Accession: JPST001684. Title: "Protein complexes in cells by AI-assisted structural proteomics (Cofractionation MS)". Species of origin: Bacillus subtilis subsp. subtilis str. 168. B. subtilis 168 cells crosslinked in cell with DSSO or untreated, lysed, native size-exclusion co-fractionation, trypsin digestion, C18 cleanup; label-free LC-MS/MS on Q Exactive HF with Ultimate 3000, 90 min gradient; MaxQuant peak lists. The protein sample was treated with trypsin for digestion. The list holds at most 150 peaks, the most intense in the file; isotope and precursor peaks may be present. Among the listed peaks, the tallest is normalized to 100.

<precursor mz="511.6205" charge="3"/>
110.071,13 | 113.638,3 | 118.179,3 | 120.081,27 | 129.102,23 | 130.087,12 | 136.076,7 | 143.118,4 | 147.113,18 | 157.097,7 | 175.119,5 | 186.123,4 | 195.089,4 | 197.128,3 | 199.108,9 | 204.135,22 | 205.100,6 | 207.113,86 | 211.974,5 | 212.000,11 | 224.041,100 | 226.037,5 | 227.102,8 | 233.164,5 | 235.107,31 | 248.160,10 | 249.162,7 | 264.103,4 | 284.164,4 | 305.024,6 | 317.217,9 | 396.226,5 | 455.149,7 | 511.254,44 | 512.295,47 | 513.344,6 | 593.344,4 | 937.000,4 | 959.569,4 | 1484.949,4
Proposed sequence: SFIPENGKFPVIGK
Confidence in the match: 99%
PTMs: none
Molecular formula: C73H113N17O19
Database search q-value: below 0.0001
Source protein: Putative RNA methyltransferase YpsC (ypsC, P50840)
Protein positions: 84-97
Neutral mass: 1531.840 Da
Residues the ladder does not order: S1-F2, P4-E5, N6-F9, P10-V11
Peak assignments:
147.113: y1
204.135: y2
317.217: y3
513.344: y5
959.569: y9
593.344: y11^2+
235.107: b2
129.102: y1-H2O
130.087: y1-NH3
186.123: y2-H2O
207.113: a2
197.128: int. PV
199.108: int. PE-CO
227.102: int. PE
120.081: Imm-F